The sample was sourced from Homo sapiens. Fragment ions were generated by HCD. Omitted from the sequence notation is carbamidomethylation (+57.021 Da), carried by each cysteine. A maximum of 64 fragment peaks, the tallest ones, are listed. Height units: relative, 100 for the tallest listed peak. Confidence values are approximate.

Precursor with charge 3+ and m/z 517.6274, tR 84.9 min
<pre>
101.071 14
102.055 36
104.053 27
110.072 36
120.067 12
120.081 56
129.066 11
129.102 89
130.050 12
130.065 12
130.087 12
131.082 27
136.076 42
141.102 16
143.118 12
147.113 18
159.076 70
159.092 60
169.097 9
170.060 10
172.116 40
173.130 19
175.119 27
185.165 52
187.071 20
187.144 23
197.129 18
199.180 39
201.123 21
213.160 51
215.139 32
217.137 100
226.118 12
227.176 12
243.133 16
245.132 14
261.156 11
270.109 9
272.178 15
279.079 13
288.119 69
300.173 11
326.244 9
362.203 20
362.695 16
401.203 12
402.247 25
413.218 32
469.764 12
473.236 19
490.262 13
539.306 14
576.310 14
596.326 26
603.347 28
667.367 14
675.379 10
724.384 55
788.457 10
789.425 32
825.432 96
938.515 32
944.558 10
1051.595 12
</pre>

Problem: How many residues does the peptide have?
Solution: It has 16 residues.

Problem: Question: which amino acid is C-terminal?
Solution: The residue is arginine (R).

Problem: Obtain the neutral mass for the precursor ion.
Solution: A neutral mass of 1549.860 Da follows from (m/z − 1.00728) × 3.

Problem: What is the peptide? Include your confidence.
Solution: TGEIVLITGAGHGIGR
Posterior probability: 0.99
Could also be: -

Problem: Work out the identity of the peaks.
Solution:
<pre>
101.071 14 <?>
102.055 36 <imm. E>
104.053 27 <?>
110.072 36 <imm. H>
120.067 12 <?>
120.081 56 <?>
129.066 11 <?>
129.102 89 <?>
130.050 12 <?>
130.065 12 <?>
130.087 12 <?>
131.082 27 <a2>
136.076 42 <?>
141.102 16 <?>
143.118 12 <?>
147.113 18 <?>
159.076 70 <b2>
159.092 60 <?>
169.097 9 <?>
170.060 10 <?>
172.116 40 <?>
173.130 19 <?>
175.119 27 <y1>
185.165 52 <?>
187.071 20 <?>
187.144 23 <?>
197.129 18 <?>
199.180 39 <?>
201.123 21 <?>
213.160 51 <?>
215.139 32 <?>
217.137 100 <?>
226.118 12 <?>
227.176 12 <?>
243.133 16 <?>
245.132 14 <?>
261.156 11 <?>
270.109 9 <b3-18>
272.178 15 <?>
279.079 13 <?>
288.119 69 <b3>
300.173 11 <?>
326.244 9 <int. IVL>
362.203 20 <?>
362.695 16 <y8^2+>
401.203 12 <b4>
402.247 25 <y4>
413.218 32 <y9^2+>
469.764 12 <y10^2+>
473.236 19 <?>
490.262 13 <?>
539.306 14 <y5>
576.310 14 <?>
596.326 26 <y6>
603.347 28 <?>
667.367 14 <y7>
675.379 10 <?>
724.384 55 <y8>
788.457 10 <?>
789.425 32 <?>
825.432 96 <y9>
938.515 32 <y10>
944.558 10 <?>
1051.595 12 <y11>
</pre>

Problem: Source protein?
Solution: Estradiol 17-beta-dehydrogenase 11 (HSD17B11, Q8NBQ5), residues 35 to 50.

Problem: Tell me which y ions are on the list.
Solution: y1, y4, y5, y6, y7, y8, y9, y10 and y11.